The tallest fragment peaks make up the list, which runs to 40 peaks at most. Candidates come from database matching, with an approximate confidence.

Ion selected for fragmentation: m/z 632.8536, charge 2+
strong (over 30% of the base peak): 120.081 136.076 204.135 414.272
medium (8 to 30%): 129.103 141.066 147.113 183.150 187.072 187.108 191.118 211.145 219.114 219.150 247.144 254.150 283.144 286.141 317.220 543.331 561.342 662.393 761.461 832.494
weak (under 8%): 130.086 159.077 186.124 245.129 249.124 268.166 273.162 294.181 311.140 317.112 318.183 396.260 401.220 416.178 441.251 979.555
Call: ADVFAVTFPIGK [99%]
Modifications: none
Theoretical neutral mass: 1263.6863 Da
Precursor mass error: +5.0 ppm
Explained intensity: 79%
Source protein: Elongation factor G (HMPREF9195_01723, A0AA87TE98)
Protein positions: 155-166
Precursor neutral mass: 1263.693 Da
Fragment annotation: {"414.27": "y4", "120.08": "immonium F", "204.14": "y2", "286.14": "b3", "183.15": "int(PI-28)", "187.07": "b2", "662.39": "y6", "561.34": "y5", "219.15": "int(VF-28)", "832.49": "y8", "129.10": "y1-18", "219.11": "int(FA)", "761.46": "y7", "147.11": "y1", "211.15": "int(PI)", "247.14": "int(VF)", "191.12": "int(FA-28)", "317.22": "y3", "187.11": "y2-17", "268.17": "int(PIG)", "186.12": "y2-18", "979.56": "y9", "318.18": "int(VFA)", "159.08": "a2", "396.26": "y4-18", "245.13": "int(FP)", "130.09": "y1-17", "249.12": "int(TF)"}

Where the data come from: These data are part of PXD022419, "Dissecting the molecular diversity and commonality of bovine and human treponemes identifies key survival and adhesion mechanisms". Sample details: organism: Treponema sp. T19; material: cell pellet. The protease used was trypsin. The spectra were recorded on Q Exactive.